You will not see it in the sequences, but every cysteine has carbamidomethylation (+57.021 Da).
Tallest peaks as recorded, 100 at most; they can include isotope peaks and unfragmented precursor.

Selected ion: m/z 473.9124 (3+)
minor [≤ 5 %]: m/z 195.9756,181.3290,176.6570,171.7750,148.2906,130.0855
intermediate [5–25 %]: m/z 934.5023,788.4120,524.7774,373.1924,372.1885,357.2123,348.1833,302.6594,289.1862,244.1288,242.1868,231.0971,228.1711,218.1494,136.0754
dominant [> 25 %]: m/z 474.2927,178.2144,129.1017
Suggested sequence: DKQPYEQK[GG]AAK
Est. probability: 0.99
Chemical formula: C61H98N18O21
Calculated mass: 1418.7154 Da
Matched intensity: 32%
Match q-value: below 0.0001
Protein match: High mobility group protein B2 (HMGB2, P26583)
Protein's organism: Homo sapiens
Annotation: 129.1017 y1-H2O; 136.0754 Y immonium; 289.1862 y3; 372.1885 b3; 524.7774 y8^2+; 218.1494 y2; 788.4120 y6; 244.1288 b2; 130.0855 y1-NH3

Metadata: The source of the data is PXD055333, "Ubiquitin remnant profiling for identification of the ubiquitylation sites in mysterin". Taxonomy: Homo sapiens. Recorded for this sample: strain: HEK293T; material: cells; genotype: mysterin wild type overexpression; extract: K-ε-GG ubiquitin remnant peptide enrichment. The protein sample was treated with trypsin for digestion. Spectra were acquired by HCD fragmentation; the instrument was Orbitrap Fusion Lumos.